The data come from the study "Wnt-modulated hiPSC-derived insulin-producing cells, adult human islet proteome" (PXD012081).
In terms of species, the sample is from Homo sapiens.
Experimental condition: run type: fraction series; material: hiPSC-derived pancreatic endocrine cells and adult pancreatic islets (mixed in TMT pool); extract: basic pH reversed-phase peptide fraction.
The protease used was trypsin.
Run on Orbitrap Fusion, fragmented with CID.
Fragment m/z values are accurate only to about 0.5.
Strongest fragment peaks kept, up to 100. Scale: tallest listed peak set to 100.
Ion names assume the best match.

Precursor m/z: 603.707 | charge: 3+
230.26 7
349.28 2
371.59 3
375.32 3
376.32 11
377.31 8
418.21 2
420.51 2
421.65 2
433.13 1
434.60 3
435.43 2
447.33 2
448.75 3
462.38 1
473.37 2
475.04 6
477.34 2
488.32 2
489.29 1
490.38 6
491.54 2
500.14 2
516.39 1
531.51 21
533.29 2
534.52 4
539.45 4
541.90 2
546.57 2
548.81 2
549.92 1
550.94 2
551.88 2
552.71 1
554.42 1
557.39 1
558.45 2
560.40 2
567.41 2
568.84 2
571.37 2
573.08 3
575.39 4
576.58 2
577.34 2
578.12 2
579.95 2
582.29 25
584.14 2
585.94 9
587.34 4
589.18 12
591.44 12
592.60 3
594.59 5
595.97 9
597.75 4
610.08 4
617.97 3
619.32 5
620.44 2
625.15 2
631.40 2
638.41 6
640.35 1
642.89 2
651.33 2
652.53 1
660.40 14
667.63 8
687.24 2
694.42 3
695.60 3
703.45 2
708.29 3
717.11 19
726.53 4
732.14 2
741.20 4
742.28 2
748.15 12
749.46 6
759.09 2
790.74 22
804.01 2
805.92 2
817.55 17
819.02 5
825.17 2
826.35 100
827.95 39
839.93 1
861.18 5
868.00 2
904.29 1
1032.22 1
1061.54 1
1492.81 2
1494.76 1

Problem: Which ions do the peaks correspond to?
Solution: {"a1": 349.28, "y1": 376.32, "b1": 377.31, "y5++": 475.04, "b2": 490.38, "b2 13C": 491.54, "y6++": 531.51, "y3": 534.52, "y4": 591.44, "y4 13C": 592.60, "y7++": 595.97, "b6++": 610.08, "b3": 619.32, "b3 13C": 620.44, "b7++": 638.41, "y8++": 660.40, "y9++": 717.11}

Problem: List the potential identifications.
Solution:
1. [TMT6plex]-FIEELK[TMT6plex]GGTK[TMT6plex]	99%

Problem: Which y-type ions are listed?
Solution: y1, y3, y4, y5, y6, y7, y8 and y9.

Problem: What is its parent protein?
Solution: Protein OS-9 (OS9, Q13438), residues 368 to 377.